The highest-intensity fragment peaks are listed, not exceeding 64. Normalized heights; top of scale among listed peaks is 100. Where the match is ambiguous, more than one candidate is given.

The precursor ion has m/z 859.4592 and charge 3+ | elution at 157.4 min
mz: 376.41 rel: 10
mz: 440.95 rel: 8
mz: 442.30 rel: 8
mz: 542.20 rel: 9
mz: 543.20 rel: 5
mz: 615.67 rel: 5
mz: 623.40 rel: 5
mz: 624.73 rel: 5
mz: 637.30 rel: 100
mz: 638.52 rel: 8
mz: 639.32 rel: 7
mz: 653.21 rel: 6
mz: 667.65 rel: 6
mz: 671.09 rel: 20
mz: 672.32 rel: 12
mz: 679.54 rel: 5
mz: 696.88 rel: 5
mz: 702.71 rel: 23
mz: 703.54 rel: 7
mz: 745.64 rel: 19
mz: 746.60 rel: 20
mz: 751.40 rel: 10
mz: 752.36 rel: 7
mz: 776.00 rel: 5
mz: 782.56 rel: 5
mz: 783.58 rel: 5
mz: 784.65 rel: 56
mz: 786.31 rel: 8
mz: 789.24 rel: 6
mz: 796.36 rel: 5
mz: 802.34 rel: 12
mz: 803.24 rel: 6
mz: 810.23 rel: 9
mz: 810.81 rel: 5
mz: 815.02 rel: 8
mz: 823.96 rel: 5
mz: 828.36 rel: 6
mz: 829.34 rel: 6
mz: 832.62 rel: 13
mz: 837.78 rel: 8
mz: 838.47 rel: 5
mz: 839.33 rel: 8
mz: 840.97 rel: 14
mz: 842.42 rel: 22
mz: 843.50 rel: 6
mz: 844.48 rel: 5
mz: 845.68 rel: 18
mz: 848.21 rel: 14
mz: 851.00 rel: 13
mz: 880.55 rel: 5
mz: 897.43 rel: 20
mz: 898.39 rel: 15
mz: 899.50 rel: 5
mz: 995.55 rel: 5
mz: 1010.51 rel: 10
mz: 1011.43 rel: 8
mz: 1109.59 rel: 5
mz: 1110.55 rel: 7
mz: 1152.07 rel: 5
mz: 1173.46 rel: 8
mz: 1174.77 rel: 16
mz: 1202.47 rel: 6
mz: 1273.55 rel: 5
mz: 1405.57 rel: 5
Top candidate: [+229.1629]-VIPVLEDNYMYLIIEEHTR (0.99)
PTMs: a TMT 6/10/11-plex tag on the N-terminus
Mass error: -0.1 ppm
Matched intensity: 34%
Backbone bonds with an ion: 11 of 18
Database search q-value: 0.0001
Precursor neutral mass: 2575.356 Da
Order not fixed by the main ion series: V1-I2, P3-L5, E16-R19
Annotated peaks:
mz: 376.41 rel: 10 assignment: b5++
mz: 440.95 rel: 8 assignment: ?
mz: 442.30 rel: 8 assignment: b2
mz: 542.20 rel: 9 assignment: y4
mz: 543.20 rel: 5 assignment: ?
mz: 615.67 rel: 5 assignment: ?
mz: 623.40 rel: 5 assignment: ?
mz: 624.73 rel: 5 assignment: ?
mz: 637.30 rel: 100 assignment: b9++
mz: 638.52 rel: 8 assignment: ?
mz: 639.32 rel: 7 assignment: ?
mz: 653.21 rel: 6 assignment: ?
mz: 667.65 rel: 6 assignment: ?
mz: 671.09 rel: 20 assignment: y5
mz: 672.32 rel: 12 assignment: ?
mz: 679.54 rel: 5 assignment: ?
mz: 696.88 rel: 5 assignment: ?
mz: 702.71 rel: 23 assignment: b10++
mz: 703.54 rel: 7 assignment: ?
mz: 745.64 rel: 19 assignment: ?
mz: 746.60 rel: 20 assignment: ?
mz: 751.40 rel: 10 assignment: b5
mz: 752.36 rel: 7 assignment: ?
mz: 776.00 rel: 5 assignment: ?
mz: 782.56 rel: 5 assignment: ?
mz: 783.58 rel: 5 assignment: ?
mz: 784.65 rel: 56 assignment: ?
mz: 786.31 rel: 8 assignment: ?
mz: 789.24 rel: 6 assignment: ?
mz: 796.36 rel: 5 assignment: ?
mz: 802.34 rel: 12 assignment: ?
mz: 803.24 rel: 6 assignment: ?
mz: 810.23 rel: 9 assignment: ?
mz: 810.81 rel: 5 assignment: ?
mz: 815.02 rel: 8 assignment: ?
mz: 823.96 rel: 5 assignment: ?
mz: 828.36 rel: 6 assignment: ?
mz: 829.34 rel: 6 assignment: ?
mz: 832.62 rel: 13 assignment: ?
mz: 837.78 rel: 8 assignment: ?
mz: 838.47 rel: 5 assignment: ?
mz: 839.33 rel: 8 assignment: ?
mz: 840.97 rel: 14 assignment: ?
mz: 842.42 rel: 22 assignment: ?
mz: 843.50 rel: 6 assignment: ?
mz: 844.48 rel: 5 assignment: ?
mz: 845.68 rel: 18 assignment: ?
mz: 848.21 rel: 14 assignment: ?
mz: 851.00 rel: 13 assignment: ?
mz: 880.55 rel: 5 assignment: b6
mz: 897.43 rel: 20 assignment: y7
mz: 898.39 rel: 15 assignment: ?
mz: 899.50 rel: 5 assignment: ?
mz: 995.55 rel: 5 assignment: b7
mz: 1010.51 rel: 10 assignment: y8
mz: 1011.43 rel: 8 assignment: y8 isotope
mz: 1109.59 rel: 5 assignment: b8
mz: 1110.55 rel: 7 assignment: ?
mz: 1152.07 rel: 5 assignment: ?
mz: 1173.46 rel: 8 assignment: y9
mz: 1174.77 rel: 16 assignment: ?
mz: 1202.47 rel: 6 assignment: ?
mz: 1273.55 rel: 5 assignment: ?
mz: 1405.57 rel: 5 assignment: ?

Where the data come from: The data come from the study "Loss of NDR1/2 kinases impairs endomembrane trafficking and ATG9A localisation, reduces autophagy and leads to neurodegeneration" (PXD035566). Organism of origin: Mus musculus. Experimental condition: strain: C57BL/6J background; material: hippocampus; time: postnatal day 20; extract: total proteome (phospho-enrichment flow-through), high-pH reversed-phase fraction; tmt mix: 5 control and 5 Ndr1/2 double knockout hippocampi; fraction: high-pH fraction 4. Proteins were subjected to digestion with trypsin. Measured on Orbitrap Eclipse (CID). Fragment m/z values are accurate only to about 0.5.